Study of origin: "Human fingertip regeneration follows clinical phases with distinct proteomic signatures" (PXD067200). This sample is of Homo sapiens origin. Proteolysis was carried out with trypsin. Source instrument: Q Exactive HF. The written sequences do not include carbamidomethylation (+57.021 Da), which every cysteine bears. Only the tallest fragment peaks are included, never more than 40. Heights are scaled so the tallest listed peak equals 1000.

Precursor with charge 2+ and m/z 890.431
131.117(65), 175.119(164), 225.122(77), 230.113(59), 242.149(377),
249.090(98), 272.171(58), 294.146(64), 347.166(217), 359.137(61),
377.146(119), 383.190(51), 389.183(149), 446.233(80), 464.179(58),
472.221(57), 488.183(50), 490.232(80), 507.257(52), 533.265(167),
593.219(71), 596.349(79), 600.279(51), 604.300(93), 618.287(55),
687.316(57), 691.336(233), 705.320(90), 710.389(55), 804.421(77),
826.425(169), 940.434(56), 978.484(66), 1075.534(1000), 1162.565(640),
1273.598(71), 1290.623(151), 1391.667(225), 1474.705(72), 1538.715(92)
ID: IQM(ox)TQSPSSLSASVGDR [secure, 99%]
Monoisotopic mass: 1778.8469 Da
Share of listed intensity explained: 86%
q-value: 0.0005
Precursor neutral mass: 1778.847 Da
Order not shown by the fragments: I1-Q2, G15-D16
Peak labels: 175.12 = y1, 225.12 = b2-17, 230.11 = internal-TQ, 242.15 = b2, 249.09 = internal-M(ox)T, 347.17 = y3, 359.14 = internal-QM(ox)T-18, 377.15 = internal-QM(ox)T, 389.18 = b3, 446.23 = y4, 464.18 = internal-M(ox)TQS, 472.22 = b4-18, 490.23 = b4, 533.27 = y5, 600.28 = b5-18, 604.30 = y6, 618.29 = b5, 687.32 = b6-18, 691.34 = y7, 705.32 = b6, 804.42 = y8, 978.48 = y10, 1075.53 = y11, 1162.57 = y12, 1273.60 = y13-17, 1290.62 = y13, 1391.67 = y14, 1474.71 = y15-64, 1538.72 = y15